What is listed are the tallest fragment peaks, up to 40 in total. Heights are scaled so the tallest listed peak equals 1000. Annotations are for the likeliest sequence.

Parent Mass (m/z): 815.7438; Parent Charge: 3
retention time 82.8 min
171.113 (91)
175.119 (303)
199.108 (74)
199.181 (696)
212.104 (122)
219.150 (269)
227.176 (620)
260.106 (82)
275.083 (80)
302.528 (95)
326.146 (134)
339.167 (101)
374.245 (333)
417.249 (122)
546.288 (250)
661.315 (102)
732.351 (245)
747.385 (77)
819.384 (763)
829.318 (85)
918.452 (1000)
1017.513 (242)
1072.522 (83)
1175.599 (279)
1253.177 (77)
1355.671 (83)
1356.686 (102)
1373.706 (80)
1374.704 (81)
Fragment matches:
| m/z | ion |
|---|---|
| 175.119 | y_1 |
| 417.249 | y_3 |
| 546.288 | y_4 |
| 661.315 | y_5 |
| 732.351 | y_6 |
| 819.384 | y_7 |
| 918.452 | y_8 |
| 1017.513 | y_9 |
| 1175.599 | y_11 |
| 1373.706 | y_13 |
| 227.176 | b_2 |
| 374.245 | b_3 |
| 747.385 | b_6 |
| 1072.522 | b_9 |
| 1355.671 | y_13-H2O |
| 199.181 | a_2 |
| 171.113 | int(PT-CO) |
| 199.108 | int(PT) |
| 212.104 | int(NP) |
| 260.106 | int(VC[Carbamidomethyl]) |
| 275.083 | int(C[Carbamidomethyl]N) |
| 326.146 | int(NPN) |
| 1374.704 | y_13 13C |
Sequences that fit:
- LIFVC[Carbamidomethyl]NPNNPTGTVVSADELER: very strong
Calculated monoisotopic mass: 2444.2006 Da; Measured neutral mass: 2444.210 Da; Stretches of unproven order: V4-N6, P7-N9, P10-T11, G12-T13, L20-E21

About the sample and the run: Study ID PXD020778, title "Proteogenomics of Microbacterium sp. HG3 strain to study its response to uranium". Source species: Microbacterium sp. enzyme=trypsin. Measurements were performed with Q Exactive HF as the instrument.